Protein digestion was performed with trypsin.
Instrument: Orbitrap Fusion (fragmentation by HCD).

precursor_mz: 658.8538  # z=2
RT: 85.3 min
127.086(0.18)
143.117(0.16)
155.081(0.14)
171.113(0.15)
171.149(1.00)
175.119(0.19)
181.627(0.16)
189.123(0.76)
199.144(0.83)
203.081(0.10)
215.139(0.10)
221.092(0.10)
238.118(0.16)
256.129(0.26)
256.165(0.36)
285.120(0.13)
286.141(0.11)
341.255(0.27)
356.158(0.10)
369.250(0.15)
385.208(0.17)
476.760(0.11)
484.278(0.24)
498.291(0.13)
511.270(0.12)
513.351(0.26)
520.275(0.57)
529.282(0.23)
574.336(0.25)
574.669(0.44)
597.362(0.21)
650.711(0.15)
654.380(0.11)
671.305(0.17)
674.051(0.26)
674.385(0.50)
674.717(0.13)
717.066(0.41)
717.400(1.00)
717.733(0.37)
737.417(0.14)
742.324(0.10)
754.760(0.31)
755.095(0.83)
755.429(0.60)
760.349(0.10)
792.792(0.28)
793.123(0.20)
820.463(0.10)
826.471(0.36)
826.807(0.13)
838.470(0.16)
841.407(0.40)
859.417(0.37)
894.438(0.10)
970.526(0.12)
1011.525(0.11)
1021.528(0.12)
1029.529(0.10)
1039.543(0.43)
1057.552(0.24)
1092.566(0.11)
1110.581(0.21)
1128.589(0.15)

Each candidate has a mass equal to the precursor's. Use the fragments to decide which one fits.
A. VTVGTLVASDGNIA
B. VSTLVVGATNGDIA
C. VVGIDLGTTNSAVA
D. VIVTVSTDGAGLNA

The peptide is VVGIDLGTTNSAVA (C). A count of matched b and y ions gives 0 for A, 0 for B, 11 for C and 0 for D.

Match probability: 99%
Peaks accounted for: y2 189.123, b2 199.144, b3 256.165, b4 369.250, b5 484.278, b6 597.362, b7 654.380, b8 755.429, b10 970.526, b11 1057.552, b12 1128.589, y2-H2O 171.113, b8-H2O 737.417, b9-H2O 838.470, b11-H2O 1039.543, b12-H2O 1110.581, a2 171.149, a4 341.255, int GID 286.141, int VGID 385.208